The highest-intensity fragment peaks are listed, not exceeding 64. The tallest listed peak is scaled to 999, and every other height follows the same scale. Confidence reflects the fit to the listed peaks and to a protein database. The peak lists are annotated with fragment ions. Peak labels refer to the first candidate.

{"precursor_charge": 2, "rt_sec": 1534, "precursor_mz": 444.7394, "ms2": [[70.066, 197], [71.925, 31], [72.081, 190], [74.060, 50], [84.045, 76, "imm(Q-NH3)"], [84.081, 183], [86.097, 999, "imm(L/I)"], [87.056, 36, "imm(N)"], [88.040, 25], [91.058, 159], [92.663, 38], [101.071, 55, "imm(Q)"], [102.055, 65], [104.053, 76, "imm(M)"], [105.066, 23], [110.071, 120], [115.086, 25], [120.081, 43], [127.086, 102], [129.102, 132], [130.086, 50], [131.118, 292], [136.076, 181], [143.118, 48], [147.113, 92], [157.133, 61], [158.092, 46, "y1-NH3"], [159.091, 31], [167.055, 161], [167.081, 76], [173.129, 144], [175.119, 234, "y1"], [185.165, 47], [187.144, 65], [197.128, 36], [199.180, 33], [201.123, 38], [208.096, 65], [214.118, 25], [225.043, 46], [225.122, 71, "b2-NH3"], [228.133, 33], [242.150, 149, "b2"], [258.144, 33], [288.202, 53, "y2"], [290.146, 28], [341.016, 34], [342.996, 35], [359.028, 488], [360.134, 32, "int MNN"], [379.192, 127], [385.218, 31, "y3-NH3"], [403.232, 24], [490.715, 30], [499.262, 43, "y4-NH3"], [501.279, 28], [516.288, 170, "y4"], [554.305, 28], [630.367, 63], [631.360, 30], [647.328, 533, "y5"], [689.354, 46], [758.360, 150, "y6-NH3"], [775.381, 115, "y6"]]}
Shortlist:
1. LQMNNLR (almost certain, 98%)
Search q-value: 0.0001
Protein match: Probable non-functional immunoglobulin heavy variable 3-38 (IGHV3-38, A0A0C4DH36)
Protein positions: 98-104
Stretches of unproven order: none

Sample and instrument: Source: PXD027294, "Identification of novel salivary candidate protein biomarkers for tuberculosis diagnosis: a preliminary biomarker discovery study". Sample source (organism): Homo sapiens. Experimental condition: material: saliva. Digestion: trypsin. Recorded with HCD fragmentation (instrument: Q Exactive).